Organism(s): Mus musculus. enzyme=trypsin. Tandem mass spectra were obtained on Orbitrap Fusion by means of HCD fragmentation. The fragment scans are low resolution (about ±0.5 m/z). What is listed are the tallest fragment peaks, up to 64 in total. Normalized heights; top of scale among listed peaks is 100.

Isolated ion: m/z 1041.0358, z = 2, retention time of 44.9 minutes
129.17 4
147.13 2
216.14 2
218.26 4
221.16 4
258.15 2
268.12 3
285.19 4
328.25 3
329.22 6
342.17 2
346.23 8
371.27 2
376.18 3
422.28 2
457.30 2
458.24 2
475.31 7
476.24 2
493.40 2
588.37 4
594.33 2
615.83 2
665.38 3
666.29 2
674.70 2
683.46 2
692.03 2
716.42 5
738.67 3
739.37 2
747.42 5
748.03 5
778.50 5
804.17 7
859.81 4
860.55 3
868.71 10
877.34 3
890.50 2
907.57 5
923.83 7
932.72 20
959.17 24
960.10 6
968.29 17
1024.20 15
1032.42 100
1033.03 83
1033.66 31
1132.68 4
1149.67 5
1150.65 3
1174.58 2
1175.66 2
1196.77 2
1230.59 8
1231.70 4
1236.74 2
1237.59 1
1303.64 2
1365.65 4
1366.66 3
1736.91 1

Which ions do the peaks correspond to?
{"147.13": "y1 +K", "218.26": "y2 +A", "346.23": "y3 +Q", "588.37": "y5 +LE", "716.42": "y6 +Q", "1174.58": "y10", "1303.64": "y11 +E", "285.19": "b2 +QR", "422.28": "b3 +H", "493.40": "b4 +A", "594.33": "b5 +T", "665.38": "b6 +A", "778.50": "b7 +L", "907.57": "b8 +E", "1149.67": "b10 +EL", "1236.74": "b11 +S", "1365.65": "b12 +E", "747.42": "b13^2 +Q", "868.71": "b15^2 +LE", "129.17": "y1-H2O", "328.25": "y3-H2O", "329.22": "y3-NH3", "457.30": "y4-H2O", "458.24": "y4-NH3", "268.12": "b2-NH3", "890.50": "b8-NH3", "1132.68": "b10-NH3", "959.17": "b17-H2O^2", "932.72": "b16^2 or y8", "968.29": "y17-H2O^2 or b17^2", "1032.42": "parent-H2O^2", "666.29": "b6+i", "1150.65": "b10+i", "1175.66": "y10+i", "1237.59": "b11+i", "1366.66": "b12+i"}

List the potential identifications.
* QRHATALEELSEQLEQAK, probability 99%

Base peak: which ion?
m/z: 1032.42 | Ion: parent-H2O^2 | Description: the whole peptide after loss of water